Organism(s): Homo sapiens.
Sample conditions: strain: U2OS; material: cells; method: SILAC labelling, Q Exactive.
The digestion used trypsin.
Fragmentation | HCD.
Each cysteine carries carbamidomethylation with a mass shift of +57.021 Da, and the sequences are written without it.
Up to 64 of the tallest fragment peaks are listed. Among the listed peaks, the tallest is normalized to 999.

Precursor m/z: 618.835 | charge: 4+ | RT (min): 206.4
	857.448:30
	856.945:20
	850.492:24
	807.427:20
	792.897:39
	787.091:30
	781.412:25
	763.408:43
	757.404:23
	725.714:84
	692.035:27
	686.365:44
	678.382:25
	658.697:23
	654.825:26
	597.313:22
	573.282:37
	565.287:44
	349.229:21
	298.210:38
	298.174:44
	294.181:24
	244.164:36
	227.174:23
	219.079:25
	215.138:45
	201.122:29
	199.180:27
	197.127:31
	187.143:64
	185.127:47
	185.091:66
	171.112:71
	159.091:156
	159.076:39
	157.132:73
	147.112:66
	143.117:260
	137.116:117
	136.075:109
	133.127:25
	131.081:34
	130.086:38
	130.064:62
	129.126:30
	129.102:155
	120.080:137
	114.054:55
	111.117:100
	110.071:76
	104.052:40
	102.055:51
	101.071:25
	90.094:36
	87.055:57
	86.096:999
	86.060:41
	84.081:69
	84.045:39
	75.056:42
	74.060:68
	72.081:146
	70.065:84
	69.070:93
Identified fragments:
147.112: y1
74.060: y1++
597.313: y9++
654.825: y10++
792.897: y12++
856.945: y13++
692.035: y16+++
725.714: y17+++
763.408: y18+++
787.091: y19+++
114.054: b1
185.091: b2
298.174: b3
129.102: y1-H2O
130.086: y1-NH3
86.060: a1
157.132: internal-AL-CO
185.127: internal-AL
187.143: internal-LT-CO
197.127: internal-LT-H2O
215.138: internal-LT
84.045: Imm-E-H2O
84.081: Imm-K-NH3
86.096: Imm-L/I
87.055: Imm-N
101.071: Imm-Q
102.055: Imm-E
120.080: Imm-F
136.075: Imm-Y
857.448: y13++ 13C
Possible sequences:
#1 (ac)-AALTTLFKYIDENQDRYIKK | highly likely, 90%
Chemical formula: C113H178N28O34 | Bond coverage: 9 of 19 | Protein's organism: Homo sapiens | Observed mass: 2471.311 Da